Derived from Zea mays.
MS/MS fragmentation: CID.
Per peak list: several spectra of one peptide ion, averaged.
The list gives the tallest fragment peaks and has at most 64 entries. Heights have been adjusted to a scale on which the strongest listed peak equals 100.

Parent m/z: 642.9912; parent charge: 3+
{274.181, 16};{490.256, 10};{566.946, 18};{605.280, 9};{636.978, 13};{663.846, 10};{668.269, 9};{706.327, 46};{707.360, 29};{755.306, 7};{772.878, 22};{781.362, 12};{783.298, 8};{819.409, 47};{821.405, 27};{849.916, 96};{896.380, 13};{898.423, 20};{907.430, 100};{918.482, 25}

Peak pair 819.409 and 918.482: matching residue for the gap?
Spacing 99.073 -> valine (V), residue mass 99.068.

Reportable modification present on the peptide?
No modifications to list.

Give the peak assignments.
y2 274.181 | y4 490.256 | y5 605.280 | y6 706.327 | y7 819.409 | y8 918.482 | y12++ 663.846 | y13++ 707.360 | y14++ 772.878 | y15++ 821.405 | y16++ 849.916 | y16+++ 566.946 | y17++ 907.430 | b9 896.380 | y17-H2O++ 898.423 | prec-H2O+++ 636.978

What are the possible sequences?
IDGPMSTGHLVLTDTDVR (99%)